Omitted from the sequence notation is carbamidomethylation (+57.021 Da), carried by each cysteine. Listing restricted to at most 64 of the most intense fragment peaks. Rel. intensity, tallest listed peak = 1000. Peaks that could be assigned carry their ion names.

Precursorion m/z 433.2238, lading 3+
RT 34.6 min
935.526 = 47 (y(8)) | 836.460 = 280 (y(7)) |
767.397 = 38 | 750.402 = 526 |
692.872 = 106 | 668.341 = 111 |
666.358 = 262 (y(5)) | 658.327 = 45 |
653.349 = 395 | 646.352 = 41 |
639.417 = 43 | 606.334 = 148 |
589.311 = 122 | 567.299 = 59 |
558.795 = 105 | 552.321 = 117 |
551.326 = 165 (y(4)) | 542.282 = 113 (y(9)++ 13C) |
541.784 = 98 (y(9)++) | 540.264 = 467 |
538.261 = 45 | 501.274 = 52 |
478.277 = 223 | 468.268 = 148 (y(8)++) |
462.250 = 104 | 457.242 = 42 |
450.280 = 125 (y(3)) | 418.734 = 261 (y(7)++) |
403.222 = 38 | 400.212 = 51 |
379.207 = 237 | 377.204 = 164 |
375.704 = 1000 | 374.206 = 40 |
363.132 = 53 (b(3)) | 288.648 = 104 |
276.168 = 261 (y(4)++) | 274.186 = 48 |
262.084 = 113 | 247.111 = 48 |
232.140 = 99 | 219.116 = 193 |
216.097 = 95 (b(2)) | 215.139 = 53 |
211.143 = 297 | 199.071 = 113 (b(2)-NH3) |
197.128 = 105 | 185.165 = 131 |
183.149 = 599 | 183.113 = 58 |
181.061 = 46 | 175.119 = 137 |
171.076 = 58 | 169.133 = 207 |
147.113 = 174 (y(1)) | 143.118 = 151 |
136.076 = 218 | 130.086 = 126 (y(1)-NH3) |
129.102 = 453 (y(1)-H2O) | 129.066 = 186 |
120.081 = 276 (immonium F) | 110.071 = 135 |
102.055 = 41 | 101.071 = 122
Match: TNM(ox)VGLDTFRK 99%
Mods: oxidation on M3; Molecular formula: C55H92N16O18S; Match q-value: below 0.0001

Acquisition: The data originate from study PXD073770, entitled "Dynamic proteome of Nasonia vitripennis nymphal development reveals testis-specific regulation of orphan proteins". The sample derives from Nasonia vitripennis. Enzymatic digestion was performed using trypsin. Measured on Q Exactive HF.